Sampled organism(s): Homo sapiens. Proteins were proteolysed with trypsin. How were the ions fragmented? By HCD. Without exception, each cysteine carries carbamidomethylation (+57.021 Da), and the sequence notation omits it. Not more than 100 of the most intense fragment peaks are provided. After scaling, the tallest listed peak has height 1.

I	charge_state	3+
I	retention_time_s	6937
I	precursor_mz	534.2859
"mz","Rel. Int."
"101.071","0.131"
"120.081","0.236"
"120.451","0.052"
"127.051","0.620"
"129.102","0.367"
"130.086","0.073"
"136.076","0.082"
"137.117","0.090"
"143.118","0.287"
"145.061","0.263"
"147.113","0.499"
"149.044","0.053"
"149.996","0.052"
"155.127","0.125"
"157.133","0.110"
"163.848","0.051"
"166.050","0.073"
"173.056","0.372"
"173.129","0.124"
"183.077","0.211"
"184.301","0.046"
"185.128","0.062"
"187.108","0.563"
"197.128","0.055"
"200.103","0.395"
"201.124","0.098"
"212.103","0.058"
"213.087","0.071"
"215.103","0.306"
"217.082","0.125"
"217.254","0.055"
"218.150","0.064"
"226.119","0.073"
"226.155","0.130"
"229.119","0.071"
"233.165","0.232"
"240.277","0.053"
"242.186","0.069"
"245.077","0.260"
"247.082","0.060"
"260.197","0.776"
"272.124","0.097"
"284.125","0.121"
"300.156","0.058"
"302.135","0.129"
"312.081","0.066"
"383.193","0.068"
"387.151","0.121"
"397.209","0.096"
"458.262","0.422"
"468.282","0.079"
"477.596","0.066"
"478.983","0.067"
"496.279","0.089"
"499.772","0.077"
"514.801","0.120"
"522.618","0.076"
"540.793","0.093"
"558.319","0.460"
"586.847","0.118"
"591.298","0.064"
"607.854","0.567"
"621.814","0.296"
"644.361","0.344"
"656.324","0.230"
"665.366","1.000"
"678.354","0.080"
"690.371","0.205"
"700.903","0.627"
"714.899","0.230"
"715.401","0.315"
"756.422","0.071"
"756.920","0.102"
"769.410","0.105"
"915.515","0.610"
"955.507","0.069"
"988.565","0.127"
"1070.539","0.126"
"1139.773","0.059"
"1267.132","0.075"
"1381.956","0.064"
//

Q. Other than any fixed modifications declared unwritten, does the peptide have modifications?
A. No reportable modification.

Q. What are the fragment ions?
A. y1 at 147.113, y2 at 260.197, y5 at 591.298, y6 at 690.371, y8 at 915.515, y8++ at 458.262, y9++ at 514.801, y10++ at 558.319, y11++ at 607.854, y12++ at 665.366, y13++ at 714.899, b2 at 173.056, b3 at 272.124, b4 at 387.151, y1-H2O at 129.102, y1-NH3 at 130.086, y2-H2O at 242.186, a2 at 145.061, internal DVS-H2O at 284.125, internal DVS at 302.135, internal PKVESD at 656.324, y13++ isotope at 715.401

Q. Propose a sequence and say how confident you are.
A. GDVDVSLPKVESDLK
Certainty: almost certain

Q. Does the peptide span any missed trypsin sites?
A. 1 left uncut: after K9.